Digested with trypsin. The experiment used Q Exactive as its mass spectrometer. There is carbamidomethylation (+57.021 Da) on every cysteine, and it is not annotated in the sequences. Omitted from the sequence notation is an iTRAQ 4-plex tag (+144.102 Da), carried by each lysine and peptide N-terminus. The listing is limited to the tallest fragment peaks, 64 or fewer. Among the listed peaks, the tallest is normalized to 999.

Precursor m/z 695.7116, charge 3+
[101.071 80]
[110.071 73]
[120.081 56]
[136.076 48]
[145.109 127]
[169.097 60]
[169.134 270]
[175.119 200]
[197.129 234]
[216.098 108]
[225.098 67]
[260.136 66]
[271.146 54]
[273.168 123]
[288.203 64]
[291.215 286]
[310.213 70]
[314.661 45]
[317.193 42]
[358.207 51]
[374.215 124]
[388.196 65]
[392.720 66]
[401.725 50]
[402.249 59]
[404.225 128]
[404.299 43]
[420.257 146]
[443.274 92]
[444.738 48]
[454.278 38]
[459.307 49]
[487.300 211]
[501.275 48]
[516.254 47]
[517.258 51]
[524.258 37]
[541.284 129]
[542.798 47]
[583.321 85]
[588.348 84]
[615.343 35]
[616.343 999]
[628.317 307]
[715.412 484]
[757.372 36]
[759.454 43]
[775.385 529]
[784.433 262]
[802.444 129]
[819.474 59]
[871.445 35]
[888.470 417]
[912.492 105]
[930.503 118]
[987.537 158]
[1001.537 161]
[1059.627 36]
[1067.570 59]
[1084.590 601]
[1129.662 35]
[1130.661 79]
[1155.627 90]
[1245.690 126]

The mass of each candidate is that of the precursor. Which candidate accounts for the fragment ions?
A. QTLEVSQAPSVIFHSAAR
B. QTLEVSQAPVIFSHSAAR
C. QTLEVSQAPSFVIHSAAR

Option: B; peptide: QTLEVSQAPVIFSHSAAR. b and y ion matches: 17 for A, 23 for B and 17 for C.

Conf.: 99%
Explained peaks: {"y1": 175.119, "y3": 317.193, "y4": 404.225, "y5": 541.284, "y5 2+": 271.146, "y6": 628.317, "y6 2+": 314.661, "y7": 775.385, "y7 2+": 388.196, "y8": 888.470, "y8 2+": 444.738, "y9": 987.537, "y10": 1084.590, "y10 2+": 542.798, "y11": 1155.627, "b1": 273.168, "b2": 374.215, "b3": 487.300, "b4": 616.343, "b5": 715.412, "b6": 802.444, "b7": 930.503, "b8": 1001.537, "y5-NH3": 524.258, "y7-H2O": 757.372, "y8-NH3": 871.445, "y10-NH3": 1067.570, "b6-H2O": 784.433, "b7-H2O": 912.492, "a3": 459.307, "a4": 588.348, "internal AP": 169.097, "internal PV-CO": 169.134, "internal PV": 197.129, "internal SQ": 216.098, "internal SH": 225.098, "internal PVI": 310.213, "imm(Q)": 101.071, "imm(H)": 110.071, "imm(F)": 120.081, "tag ion": 145.109}